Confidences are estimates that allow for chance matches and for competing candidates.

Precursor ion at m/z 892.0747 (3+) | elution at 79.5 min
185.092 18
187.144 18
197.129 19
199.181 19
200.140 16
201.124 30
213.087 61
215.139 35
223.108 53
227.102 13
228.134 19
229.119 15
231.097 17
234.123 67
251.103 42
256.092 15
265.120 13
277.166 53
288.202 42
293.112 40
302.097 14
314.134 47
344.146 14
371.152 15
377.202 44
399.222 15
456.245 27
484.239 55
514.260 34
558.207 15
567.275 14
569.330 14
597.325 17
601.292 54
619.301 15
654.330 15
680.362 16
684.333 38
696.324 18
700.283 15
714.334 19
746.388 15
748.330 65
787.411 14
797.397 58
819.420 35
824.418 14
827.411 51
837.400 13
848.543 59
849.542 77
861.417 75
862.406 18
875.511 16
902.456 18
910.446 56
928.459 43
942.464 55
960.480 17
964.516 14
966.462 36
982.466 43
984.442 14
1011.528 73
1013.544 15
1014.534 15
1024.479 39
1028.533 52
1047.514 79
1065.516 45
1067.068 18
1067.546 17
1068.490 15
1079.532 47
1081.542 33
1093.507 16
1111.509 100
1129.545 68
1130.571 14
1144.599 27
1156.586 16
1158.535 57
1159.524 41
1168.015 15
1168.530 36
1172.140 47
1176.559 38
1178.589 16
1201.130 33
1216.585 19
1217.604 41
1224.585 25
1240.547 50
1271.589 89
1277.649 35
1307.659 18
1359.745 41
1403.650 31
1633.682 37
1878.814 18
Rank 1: IPDTGLTETLDDYESYLM[Oxidation]SHTEK
Conf.: near certain, 98%
Other possibilities: -
PTMs: oxidation on M18 | Molecular formula: C115H176N26O45S | Precursor error: +0.7 ppm | Share of listed intensity explained: 33% | Backbone bonds with an ion: 15 of 22 | Measured neutral mass: 2673.202 Da | Order taken from the database: I1-G5, T7-E8, T21-K23
Explained peaks:
ion	m/z
y3	377.202
y4	514.260
y5	601.292
y6	748.330
y7	861.417
y8	1024.479
y9	1111.509
y10	1240.547
y13	1633.682
b5	484.239
b6	597.325
b8	827.411
b9	928.459
b11	1156.586
b12	1271.589
y6-CH4SO	684.333
y8-CH4SO	960.480
y9-CH4SO	1047.514
y9-H2O	1093.507
b7-H2O	680.362
b9-H2O	910.446
a5	456.245
a6	569.330
int. PDT	314.134
int. LDD	344.146

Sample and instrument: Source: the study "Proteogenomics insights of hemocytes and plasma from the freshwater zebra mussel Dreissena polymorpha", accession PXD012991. Sample: Dreissena polymorpha. Digest: trypsin. Source instrument: Q Exactive.